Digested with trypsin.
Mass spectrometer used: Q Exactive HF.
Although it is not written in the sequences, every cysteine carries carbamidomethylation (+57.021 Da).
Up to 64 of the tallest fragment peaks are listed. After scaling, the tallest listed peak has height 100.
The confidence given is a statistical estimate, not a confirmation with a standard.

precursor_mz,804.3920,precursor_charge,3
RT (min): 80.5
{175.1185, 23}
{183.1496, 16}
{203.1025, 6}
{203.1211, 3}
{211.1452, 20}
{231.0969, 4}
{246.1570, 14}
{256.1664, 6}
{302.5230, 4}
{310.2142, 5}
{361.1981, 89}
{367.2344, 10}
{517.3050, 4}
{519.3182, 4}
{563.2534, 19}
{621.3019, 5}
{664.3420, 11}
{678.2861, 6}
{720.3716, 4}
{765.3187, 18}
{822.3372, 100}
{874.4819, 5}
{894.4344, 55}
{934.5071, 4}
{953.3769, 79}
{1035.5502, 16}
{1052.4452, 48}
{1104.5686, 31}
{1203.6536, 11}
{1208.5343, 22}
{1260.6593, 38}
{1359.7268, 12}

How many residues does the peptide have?
It has 23 residues.

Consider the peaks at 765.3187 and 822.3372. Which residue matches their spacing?
Here the gap is 57.0185, a match for glycine (G) with its residue mass of 57.0215.

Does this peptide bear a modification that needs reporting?
No modification to report.

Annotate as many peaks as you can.
175.1185: y1 +R, 361.1981: y2 +W, 563.2534: y4 +SD, 678.2861: y5 +D, 765.3187: y6 +S, 822.3372: y7 +G, 953.3769: y8 +M, 1052.4452: y9 +V, 1208.5343: y11 +GV, 231.0969: b2 +TE, 894.4344: b9, 1104.5686: b11 +PL, 1260.6593: b13 +VG, 1359.7268: b14 +V, 203.1025: a2, 183.1496: int PL-CO, 211.1452: int PL, 256.1664: int VGV, 310.2142: int PLV, 367.2344: int PLVG

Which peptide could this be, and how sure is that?
TEPLHSSAAPLVGVVMGSDSDWR
Assignment confidence: high, 99%
Runners-up: nothing close